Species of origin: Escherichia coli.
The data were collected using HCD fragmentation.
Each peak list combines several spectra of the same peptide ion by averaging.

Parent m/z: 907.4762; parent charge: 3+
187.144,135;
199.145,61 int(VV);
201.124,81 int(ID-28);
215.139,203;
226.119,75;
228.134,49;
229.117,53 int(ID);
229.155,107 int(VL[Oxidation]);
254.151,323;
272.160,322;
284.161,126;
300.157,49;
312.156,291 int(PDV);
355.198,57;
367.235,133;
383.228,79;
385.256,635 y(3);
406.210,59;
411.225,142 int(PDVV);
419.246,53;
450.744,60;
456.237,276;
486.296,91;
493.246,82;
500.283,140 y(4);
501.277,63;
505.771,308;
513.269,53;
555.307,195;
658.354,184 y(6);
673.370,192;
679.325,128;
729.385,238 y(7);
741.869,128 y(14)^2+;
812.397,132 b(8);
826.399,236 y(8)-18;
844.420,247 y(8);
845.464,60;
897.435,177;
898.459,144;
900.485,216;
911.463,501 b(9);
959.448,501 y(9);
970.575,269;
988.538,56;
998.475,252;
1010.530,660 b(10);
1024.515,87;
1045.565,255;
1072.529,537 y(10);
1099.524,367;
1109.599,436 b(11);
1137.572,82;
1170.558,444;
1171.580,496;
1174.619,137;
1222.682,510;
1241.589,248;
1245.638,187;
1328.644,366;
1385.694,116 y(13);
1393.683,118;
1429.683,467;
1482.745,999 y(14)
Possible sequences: {"PAIGDNPFVVVL[Oxidation]PDVVIDDASADPLR": 0.99}
Molecular formula: C122H194N30O40
Calculated mass: 2719.4069 Da
Backbone bonds with an ion: 13 of 25
Source protein: UTP--glucose-1-phosphate uridylyltransferase (galF, P0AAB6)
Location: 119-144
Residues whose order the peaks leave open: P1-F8, D14-V16, S21-A22, P24-R26